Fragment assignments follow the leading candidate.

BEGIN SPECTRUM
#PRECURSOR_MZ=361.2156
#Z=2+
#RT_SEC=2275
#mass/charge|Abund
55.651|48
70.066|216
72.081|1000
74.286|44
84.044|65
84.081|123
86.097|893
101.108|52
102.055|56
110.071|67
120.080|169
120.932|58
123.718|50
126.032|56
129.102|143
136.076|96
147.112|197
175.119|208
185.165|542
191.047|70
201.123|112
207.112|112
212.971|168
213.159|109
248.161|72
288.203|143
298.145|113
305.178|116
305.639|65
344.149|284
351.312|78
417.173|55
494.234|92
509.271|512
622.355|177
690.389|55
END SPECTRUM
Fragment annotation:
Imm-V 72.081
Imm-K-NH3 84.081
Imm-L/I 86.097
Imm-K 101.108
Imm-F 120.080
y1-H2O 129.102
y1 147.112
a2 185.165
b2 213.159
y2 248.161
y3 305.178
y5 509.271
y6 622.355
Candidate: VLGFGTK
Estimated confidence: almost certain
Modifications: none
Bonds covered: 5 of 6
Source protein: Apoptosis facilitator Bcl-2-like protein 14 (BCL2L14, Q5E9L4)
Location: 292-298
Measured neutral mass: 720.417 Da

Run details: The sample material stems from Bos taurus. Sample details: strain: German Holstein; material: kidney cortex and medulla; medium: total mixed ration, 15% crude protein. Digested with trypsin. The spectra were recorded on Q Exactive HF.